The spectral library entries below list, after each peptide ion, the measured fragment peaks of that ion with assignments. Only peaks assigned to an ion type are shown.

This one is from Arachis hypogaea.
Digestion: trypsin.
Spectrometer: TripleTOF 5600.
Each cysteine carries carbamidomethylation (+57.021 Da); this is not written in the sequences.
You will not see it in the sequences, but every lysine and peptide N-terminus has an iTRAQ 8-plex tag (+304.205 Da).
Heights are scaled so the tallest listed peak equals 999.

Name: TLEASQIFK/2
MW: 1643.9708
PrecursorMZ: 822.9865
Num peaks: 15
406.254 592 b1
451.318 999 y1
501.329 212 b2-H2O
519.341 526 b2
648.398 354 b3
711.469 208 y3
719.438 210 b4
806.464 237 b5
813.976 342 parent-H2O 2+
814.466 492 parent-NH3 2+
916.491 190 b6-H2O
926.562 315 y5
934.524 209 b6
997.580 242 y6
1047.590 342 b7
Confidence in the match: very strong

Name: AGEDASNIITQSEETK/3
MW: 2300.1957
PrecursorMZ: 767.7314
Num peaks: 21
305.210 304 whole tag
376.244 290 b1
433.265 85 b2
451.324 225 y1
552.359 260 y2
562.313 247 b3
663.400 64 y3-H2O
664.375 80 y3-NH3
677.351 215 b4
681.405 174 y3
748.381 117 b5
810.437 195 y4
817.407 282 b6-H2O
835.407 271 b6
897.473 235 y5
921.459 127 a7
931.446 192 b7-H2O
949.447 999 b7
1008.508 63 y6-NH3
1025.548 96 y6
1062.539 477 b8
Confidence in the match: very strong

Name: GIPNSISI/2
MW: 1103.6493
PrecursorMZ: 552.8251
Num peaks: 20
132.104 107 y1
212.105 110 internal-PN
219.135 308 y2
281.125 153 internal-PNS-H2O
288.155 25 internal-SIS
299.138 122 internal-PNS
362.234 433 b1
447.322 297 a2
475.314 999 b2
572.379 22 b3
630.347 27 y6
686.407 116 b4
743.422 17 y7
755.438 180 b5-H2O
773.450 68 b5
858.538 31 a6
868.526 49 b6-H2O
886.527 136 b6
955.563 47 b7-H2O
973.564 44 b7
Confidence in the match: very strong

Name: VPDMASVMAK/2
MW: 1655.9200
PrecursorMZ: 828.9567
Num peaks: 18
376.277 88 a1
404.281 858 b1
415.160 34 internal-PDMA
451.311 150 y1
502.194 24 internal-PDMAS
522.352 45 y2
616.369 50 b3
653.383 38 y3
752.454 23 y4
818.432 24 b5
839.478 33 y5
910.527 34 y6
1004.526 21 b7
1041.579 40 y7
1156.573 24 y8
1206.620 22 b9
1253.656 409 y9
1656.923 999 parent
Confidence in the match: very strong